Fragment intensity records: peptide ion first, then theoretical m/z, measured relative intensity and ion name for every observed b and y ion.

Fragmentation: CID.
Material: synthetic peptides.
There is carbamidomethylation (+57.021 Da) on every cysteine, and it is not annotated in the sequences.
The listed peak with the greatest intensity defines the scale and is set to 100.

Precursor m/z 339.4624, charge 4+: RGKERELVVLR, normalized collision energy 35
	314.188=100% "b5++"
	387.271=33% "y3"
	484.785=27% "b8++"
	288.203=25% "y2"
	323.526=21% "b8+++"
	435.251=8% "b7++"
	194.139=5% "y3++"
	290.503=3% "b7+++"
	471.267=3% "b4"
	175.119=2% "y1"
	356.549=2% "b9+++"
	378.709=2% "b6++"
	507.309=2% "y8++"
	534.320=2% "b9++"
	486.340=1% "y4"

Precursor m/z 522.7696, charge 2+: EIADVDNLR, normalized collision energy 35
	517.273=100% "y4"
	402.246=56% "y3"
	616.341=46% "y5"
	802.405=42% "y7"
	731.368=31% "y6"
	243.134=13% "b2"
	288.203=12% "y2"
	175.119=7% "y1"
	429.198=4% "b4"
	314.171=3% "b3"
	366.188=3% "y6++"
	458.248=2% "y8++"
	643.293=2% "b6"
	870.420=1% "b8"

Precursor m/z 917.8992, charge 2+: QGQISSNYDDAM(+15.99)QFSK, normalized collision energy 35
	1408.568=100% "y12"
	1321.536=64% "y11"
	957.398=63% "y8"
	1120.462=47% "y9"
	842.371=43% "y7"
	1234.505=43% "y10"
	878.400=32% "b8"
	727.344=31% "y6"
	656.307=28% "y5"
	825.359=28% "y14++"
	509.272=22% "y4"
	761.330=21% "y13++"
	381.213=19% "y3"
	1521.653=18% "y13"
	479.203=16% "y8++"
	314.146=13% "b3"
	1108.454=13% "b10"
	427.230=12% "b4"
	993.427=9% "b9"
	514.262=8% "b5"
	1326.527=7% "b12"
	715.337=6% "b7"
	853.870=6% "y15++"
	1601.654=6% "b14"
	661.272=5% "y11++"
	1179.491=5% "b11"
	1454.585=4% "b13"
	601.294=3% "b6"
	704.788=3% "y12++"
	1688.686=3% "b15"
	617.756=2% "y10++"
	1649.711=2% "y14"
	560.734=1% "y9++"
	1706.733=1% "y15"

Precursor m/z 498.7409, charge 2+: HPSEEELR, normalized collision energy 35
	430.211=100% "y7++"
	762.363=78% "y6"
	235.119=61% "b2"
	288.203=56% "y2"
	859.416=50% "y7"
	709.279=28% "b6"
	675.331=11% "y5"

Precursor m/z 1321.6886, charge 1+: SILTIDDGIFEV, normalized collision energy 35
	1204.610=100% "b11"
	928.499=84% "b9"
	1121.573=44% "y10"
	1075.567=28% "b10"
	794.357=24% "y7"
	907.441=22% "y8"
	1008.488=22% "y9"
	679.330=16% "y6"
	815.415=16% "b8"
	758.393=14% "b7"
	643.366=8% "b6"
	528.339=6% "b5"
	1234.656=4% "y11"

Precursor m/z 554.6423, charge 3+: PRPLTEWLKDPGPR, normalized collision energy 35
	618.840=100% "b10++"
	426.246=54% "y4"
	993.552=4% "b8"
	694.388=3% "b6"
	497.279=2% "b8++"
	880.468=2% "b7"
	541.273=1% "y5"
	561.327=1% "b9++"
	669.368=1% "y6"
	695.878=1% "b12++"

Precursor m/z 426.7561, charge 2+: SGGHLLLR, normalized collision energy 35
	514.371=100% "y4"
	326.219=93% "y5++"
	401.287=76% "y3"
	354.729=62% "y6++"
	383.240=46% "y7++"
	339.141=42% "b4"
	452.225=36% "b5"
	288.203=26% "y2"
	678.393=21% "b7"
	565.309=20% "b6"
	175.119=19% "y1"
	651.430=12% "y5"
	708.452=9% "y6"
	339.700=5% "b7++"
	145.061=3% "b2"
	202.082=1% "b3"
	765.473=1% "y7"

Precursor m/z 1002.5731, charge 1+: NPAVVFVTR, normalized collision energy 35
	628.345=100% "b6"
	481.277=89% "b5"
	382.208=72% "b4"
	791.477=67% "y7"
	727.414=55% "b7"
	888.530=40% "y8"
	522.303=20% "y4"
	828.461=18% "b8"
	375.235=17% "y3"
	283.140=16% "b3"
	621.372=14% "y5"
	720.440=12% "y6"

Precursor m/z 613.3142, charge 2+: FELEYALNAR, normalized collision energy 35
	949.510=100% "y8"
	707.383=93% "y6"
	836.426=55% "y7"
	544.320=54% "y5"
	277.118=48% "b2"
	473.283=38% "y4"
	519.245=30% "b4"
	360.199=29% "y3"
	753.345=21% "b6"
	866.429=21% "b7"
	390.202=19% "b3"
	682.308=19% "b5"
	475.259=17% "y8++"
	246.156=6% "y2"
	980.472=5% "b8"
	1051.510=3% "b9"
	539.780=2% "y9++"
	1078.553=2% "y9"
	354.195=1% "y6++"

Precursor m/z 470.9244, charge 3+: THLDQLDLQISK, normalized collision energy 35
	703.398=100% "y6"
	595.283=86% "b5"
	354.687=71% "b6++"
	412.201=48% "b7++"
	589.314=46% "b10++"
	588.372=44% "y5"
	632.830=26% "b11++"
	352.198=25% "b3"
	347.229=23% "y3"
	532.772=19% "b9++"
	234.145=16% "y2"
	408.745=16% "y7++"
	823.394=14% "b7"
	708.367=13% "b6"
	298.145=12% "b5++"
	294.689=10% "y5++"
	816.483=7% "y7"
	586.830=5% "y10++"
	147.113=4% "y1"
	239.114=3% "b2"
	475.287=3% "y4"
	530.288=2% "y9++"
	1064.537=2% "b9"

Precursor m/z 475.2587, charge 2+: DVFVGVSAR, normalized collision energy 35
	489.278=100% "y5"
	461.239=60% "b4"
	735.415=52% "y7"
	368.211=42% "y7++"
	588.346=33% "y6"
	362.171=31% "b3"
	333.188=26% "y3"
	215.103=19% "b2"
	617.329=17% "b6"
	432.257=14% "y4"
	518.261=11% "b5"
	246.156=8% "y2"
	704.361=8% "b7"
	175.119=2% "y1"
	216.632=1% "y4++"
	775.398=1% "b8"

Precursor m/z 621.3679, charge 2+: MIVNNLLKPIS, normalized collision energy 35
	926.549=100% "b8"
	316.187=96% "y3"
	444.282=85% "y4"
	568.847=54% "b10++"
	798.454=50% "b7"
	557.366=42% "y5"
	997.604=31% "y9"
	512.305=23% "b9++"
	555.848=23% "y10++"
	685.370=23% "b6"
	898.536=23% "y8"
	245.132=15% "b2"
	499.306=12% "y9++"
	670.450=12% "y6"
	784.493=12% "y7"
	219.134=8% "y2"
	344.200=8% "b3"
	572.286=8% "b5"
	458.243=4% "b4"